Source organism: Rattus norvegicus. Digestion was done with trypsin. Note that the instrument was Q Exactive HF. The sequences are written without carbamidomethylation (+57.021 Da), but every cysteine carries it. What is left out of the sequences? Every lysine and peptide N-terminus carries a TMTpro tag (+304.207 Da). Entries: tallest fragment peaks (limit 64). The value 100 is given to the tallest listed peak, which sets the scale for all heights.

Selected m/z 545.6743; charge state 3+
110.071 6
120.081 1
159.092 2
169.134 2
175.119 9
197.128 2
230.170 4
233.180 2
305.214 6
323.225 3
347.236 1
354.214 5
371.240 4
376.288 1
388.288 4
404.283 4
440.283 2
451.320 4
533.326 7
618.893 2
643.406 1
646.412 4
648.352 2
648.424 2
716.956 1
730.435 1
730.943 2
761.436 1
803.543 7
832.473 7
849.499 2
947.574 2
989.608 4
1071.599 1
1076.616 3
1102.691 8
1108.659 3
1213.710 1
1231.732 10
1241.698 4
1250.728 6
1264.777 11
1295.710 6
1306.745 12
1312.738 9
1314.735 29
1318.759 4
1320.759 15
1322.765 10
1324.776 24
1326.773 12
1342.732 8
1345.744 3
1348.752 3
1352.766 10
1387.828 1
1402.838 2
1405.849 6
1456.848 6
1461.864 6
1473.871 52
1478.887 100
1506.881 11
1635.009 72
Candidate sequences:
  VELGEKPVR (99%)
Calculated monoisotopic mass: 1634.0012 Da
Error: -0.1 ppm
Matched intensity: 29%
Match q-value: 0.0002
From protein: Extended synaptotagmin-1 (Esyt1, Q9Z1X1)
Location: 176-184
Taxon: Rattus norvegicus
Precursor neutral mass: 1634.001 Da
Peak annotations:
175.119	y1
371.240	y3
803.543	y4
989.608	y6
1102.691	y7
1231.732	y8
404.283	b1
533.326	b2
646.412	b3
832.473	b5
1264.777	b6
354.214	y3-NH3
376.288	a1
1635.009	p
305.214	cleaved tag